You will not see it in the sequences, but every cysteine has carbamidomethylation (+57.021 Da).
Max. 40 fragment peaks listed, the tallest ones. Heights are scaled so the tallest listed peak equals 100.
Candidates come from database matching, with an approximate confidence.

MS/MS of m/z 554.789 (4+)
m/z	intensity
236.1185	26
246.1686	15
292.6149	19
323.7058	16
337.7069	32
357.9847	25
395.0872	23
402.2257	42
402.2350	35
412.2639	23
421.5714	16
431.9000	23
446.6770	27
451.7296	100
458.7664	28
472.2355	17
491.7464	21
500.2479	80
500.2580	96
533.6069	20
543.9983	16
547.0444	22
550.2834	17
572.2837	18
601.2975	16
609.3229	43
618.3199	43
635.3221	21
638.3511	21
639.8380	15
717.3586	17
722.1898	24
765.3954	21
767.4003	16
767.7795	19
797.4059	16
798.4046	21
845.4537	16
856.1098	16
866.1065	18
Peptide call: IRPVAHQ(+0.98)IWDPHFGDALSR
Conf.: fairly confident
Mods: deamidation on Q7
Chemical formula: C101H150N30O27
Calculated mass: 2215.1287 Da
Explained intensity: 43%
Residues whose order the peaks leave open: I1-H6, W9-D10, G14-R19
Annotated peaks: b6++ 337.7069 | b7++ 402.2257 | y8++ 451.7296 | b8++ 458.7664 | y9-NH3++ 491.7464 | y9++ 500.2580 | b13+++ 533.6069 | prec-H2O++++ 550.2834 | y6-NH3 601.2975 | b10++ 609.3229 | y6 618.3199 | y7 765.3954

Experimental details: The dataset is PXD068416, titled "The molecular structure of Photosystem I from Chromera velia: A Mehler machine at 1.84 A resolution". Source organism: Chromera velia. Experimental condition: extract: in-gel tryptic digest. Enzymatic digestion was performed using trypsin. Measured on timsTOF SCP.